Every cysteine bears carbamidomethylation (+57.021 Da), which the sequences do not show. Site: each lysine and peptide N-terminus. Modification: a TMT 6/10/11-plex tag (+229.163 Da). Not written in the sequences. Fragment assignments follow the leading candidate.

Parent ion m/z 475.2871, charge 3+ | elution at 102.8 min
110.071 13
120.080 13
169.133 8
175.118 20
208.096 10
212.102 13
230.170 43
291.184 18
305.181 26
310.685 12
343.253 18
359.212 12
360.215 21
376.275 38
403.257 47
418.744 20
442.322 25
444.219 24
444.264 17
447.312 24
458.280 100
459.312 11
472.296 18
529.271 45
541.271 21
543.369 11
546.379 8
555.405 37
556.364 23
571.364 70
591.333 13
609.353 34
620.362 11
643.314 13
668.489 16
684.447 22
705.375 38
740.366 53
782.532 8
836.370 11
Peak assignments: y_1 (175.118), y_4 (444.219), y_5 (541.271), b_1 (343.253), b_2 (442.322), b_3 (555.405), b_4 (668.489), b_5 (782.532), cleaved tag (230.170)
Matches:
* LVLINTPPGDR, 0.99
Modified residues: only the fixed ones
Molecular formula: C61[13C]4H111N16[15N]O18
Monoisotopic mass: 1422.8398 Da
Share of listed intensity explained: 22%
Cleavages seen: 8 of 10
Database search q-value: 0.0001
Neutral mass: 1422.839 Da

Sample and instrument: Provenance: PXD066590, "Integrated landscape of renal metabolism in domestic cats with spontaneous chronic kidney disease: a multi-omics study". Organism(s): Felis catus. Sample details: material: kidney cortex. Protease used: trypsin. Mass spectrometer: Orbitrap Fusion Lumos.